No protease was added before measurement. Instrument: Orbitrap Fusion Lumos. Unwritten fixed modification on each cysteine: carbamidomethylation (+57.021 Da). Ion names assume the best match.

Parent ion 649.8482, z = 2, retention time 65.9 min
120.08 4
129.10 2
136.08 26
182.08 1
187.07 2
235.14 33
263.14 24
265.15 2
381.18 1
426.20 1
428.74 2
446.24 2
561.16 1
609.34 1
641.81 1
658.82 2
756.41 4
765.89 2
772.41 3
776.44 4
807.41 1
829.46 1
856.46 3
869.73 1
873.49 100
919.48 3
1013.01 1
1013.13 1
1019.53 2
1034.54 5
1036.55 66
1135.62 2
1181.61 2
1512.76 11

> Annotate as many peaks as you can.
  120.08 Imm-F
  136.08 Imm-Y
  235.14 a2+
  263.14 b2+
  265.15 y2+
  426.20 b3+
  428.74 y7-NH3++
  609.34 internal-PQRLN
  756.41 internal-PQRLNF
  776.44 y6+
  807.41 b6+
  856.46 y7-NH3+
  873.49 y7+
  1019.53 y8-NH3+
  1034.54 b8+
  1036.55 y8+
  1135.62 y9+
  1181.61 b9+

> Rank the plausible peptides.
YVYPQRLNFV
Confidence: very strong

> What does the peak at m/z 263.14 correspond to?
The peak at m/z 263.14 comes from b2+, that is, the first 2 residues (YV), charge 1+.

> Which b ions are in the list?
b2, b3, b6, b8 and b9.

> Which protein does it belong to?
Dedicator of cytokinesis protein 8 (DOCK8, Q8NF50, Homo sapiens), residues 564 to 573.